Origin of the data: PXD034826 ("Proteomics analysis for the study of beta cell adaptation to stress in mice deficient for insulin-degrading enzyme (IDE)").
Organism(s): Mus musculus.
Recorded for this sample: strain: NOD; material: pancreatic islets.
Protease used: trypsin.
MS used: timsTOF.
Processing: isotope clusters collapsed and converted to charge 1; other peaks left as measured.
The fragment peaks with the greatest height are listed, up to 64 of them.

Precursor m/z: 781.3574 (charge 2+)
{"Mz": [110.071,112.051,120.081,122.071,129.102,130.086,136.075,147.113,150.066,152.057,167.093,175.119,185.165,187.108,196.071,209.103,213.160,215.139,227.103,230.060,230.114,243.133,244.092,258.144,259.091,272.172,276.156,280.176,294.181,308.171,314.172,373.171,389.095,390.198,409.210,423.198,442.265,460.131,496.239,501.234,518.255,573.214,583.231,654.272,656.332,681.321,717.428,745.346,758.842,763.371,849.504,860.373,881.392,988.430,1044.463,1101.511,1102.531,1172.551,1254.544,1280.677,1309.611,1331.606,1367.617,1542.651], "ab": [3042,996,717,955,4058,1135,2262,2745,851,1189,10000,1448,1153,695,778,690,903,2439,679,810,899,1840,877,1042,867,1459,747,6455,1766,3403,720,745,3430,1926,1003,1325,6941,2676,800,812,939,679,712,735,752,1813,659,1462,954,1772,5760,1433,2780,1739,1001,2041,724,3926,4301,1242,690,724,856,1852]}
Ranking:
  [Carbamidomethyl]-HIDC[Carbamidomethyl]AQVYQNEK (toss-up, 50%)
  H[Carbamidomethyl]IDC[Carbamidomethyl]AQVYQNEK (long shot, 35%)
The peaks do not settle the modification site.
From protein: Aldo-keto reductase family 1 member B1 (Akr1b1, P45376)
Protein positions: 42-53
Protein's organism: Mus musculus
Marked peaks (best match): 147.113: y(1), 276.156: y(2), 390.198: y(3), 518.255: y(4), 681.321: y(5), 1254.544: y(10), 1367.617: y(11), 308.171: b(2), 423.198: b(3), 583.231: b(4), 654.272: b(5), 881.392: b(7), 1044.463: b(8), 129.102: y(1)-H2O, 130.086: y(1)-NH3, 258.144: y(2)-H2O, 373.171: y(3)-NH3, 501.234: y(4)-NH3, 763.371: y(6)-NH3, 167.093: a(1), 280.176: a(2), 244.092: int NE, 110.071: imm(H), 136.075: imm(Y)